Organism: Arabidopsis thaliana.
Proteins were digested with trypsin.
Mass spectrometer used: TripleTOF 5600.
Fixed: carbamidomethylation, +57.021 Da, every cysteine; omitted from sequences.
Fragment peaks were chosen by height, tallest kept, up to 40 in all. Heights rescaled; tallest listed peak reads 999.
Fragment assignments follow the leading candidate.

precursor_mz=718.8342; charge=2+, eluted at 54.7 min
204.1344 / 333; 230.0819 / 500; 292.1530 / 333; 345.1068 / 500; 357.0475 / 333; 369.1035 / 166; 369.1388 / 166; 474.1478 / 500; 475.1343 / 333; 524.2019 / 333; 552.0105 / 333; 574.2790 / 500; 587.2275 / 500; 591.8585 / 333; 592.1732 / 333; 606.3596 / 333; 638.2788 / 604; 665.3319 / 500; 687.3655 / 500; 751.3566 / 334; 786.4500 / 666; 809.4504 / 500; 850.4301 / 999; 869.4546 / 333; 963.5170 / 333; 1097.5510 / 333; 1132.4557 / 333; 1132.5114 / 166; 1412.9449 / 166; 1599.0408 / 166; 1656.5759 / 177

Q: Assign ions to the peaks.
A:
204.1344 → y2 +GK
638.2788 → y6
751.3566 → y7 +L
850.4301 → y8 +V
963.5170 → y9 +I
345.1068 → b3 +DND
474.1478 → b4 +E
587.2275 → b5 +I
574.2790 → y6-CH4SO
687.3655 → y7-CH4SO

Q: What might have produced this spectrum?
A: DNDEIVLM[Oxidation]DATGK
P(correct): 99%

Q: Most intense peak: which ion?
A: At m/z 850.4301 the ion is y8, which denotes the last 8 residues (VLMDATGK), charge 1+.

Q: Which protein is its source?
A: Protein LURP-one-related 12 (At3g15810, Q9LVZ8), residues 69 to 81.